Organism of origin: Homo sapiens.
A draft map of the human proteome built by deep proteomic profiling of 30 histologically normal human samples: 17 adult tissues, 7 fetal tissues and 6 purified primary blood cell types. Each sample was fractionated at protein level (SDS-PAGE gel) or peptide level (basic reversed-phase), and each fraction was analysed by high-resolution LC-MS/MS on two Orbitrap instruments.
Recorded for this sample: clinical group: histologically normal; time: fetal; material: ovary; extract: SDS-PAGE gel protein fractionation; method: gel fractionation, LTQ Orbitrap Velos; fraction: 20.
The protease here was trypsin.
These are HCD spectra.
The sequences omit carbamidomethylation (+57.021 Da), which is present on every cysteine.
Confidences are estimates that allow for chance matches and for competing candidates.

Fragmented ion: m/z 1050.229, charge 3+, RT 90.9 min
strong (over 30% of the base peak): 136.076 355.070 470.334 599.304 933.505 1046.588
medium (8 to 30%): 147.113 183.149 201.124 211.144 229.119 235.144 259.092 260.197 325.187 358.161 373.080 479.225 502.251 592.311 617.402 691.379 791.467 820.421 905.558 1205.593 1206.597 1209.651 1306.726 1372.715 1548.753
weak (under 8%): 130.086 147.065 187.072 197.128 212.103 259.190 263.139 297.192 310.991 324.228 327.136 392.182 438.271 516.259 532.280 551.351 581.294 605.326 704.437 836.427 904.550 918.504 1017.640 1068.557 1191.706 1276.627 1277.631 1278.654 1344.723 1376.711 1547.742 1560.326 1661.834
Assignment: (ac)-ADIHLVELLYYVEELDSSLISSFPLLK 99%
Formula: C148H230N30O45
Calculated mass: 3147.6631 Da
Backbone bonds with an ion: 18 of 26
Fragment assignments: 147.11 is y1, 260.20 is y2, 470.33 is y4, 617.40 is y5, 704.44 is y6, 791.47 is y7, 904.55 is y8, 1017.64 is y9, 1191.71 is y11, 1306.73 is y12, 479.23 is b4, 592.31 is b5, 691.38 is b6, 820.42 is b7, 933.51 is b8, 1046.59 is b9, 1209.65 is b10, 605.33 is b10^2+, 1372.72 is b11, 130.09 is y1-NH3, 1344.72 is a11, 183.15 is internal PL-CO, 201.12 is internal SL, 211.14 is internal PL, 229.12 is internal DI, 235.14 is internal YV-CO, 259.09 is internal EE, 263.14 is internal YV, 324.23 is internal PLL, 327.14 is internal YY, 358.16 is internal VEE, 392.18 is internal YVE, 136.08 is immonium Y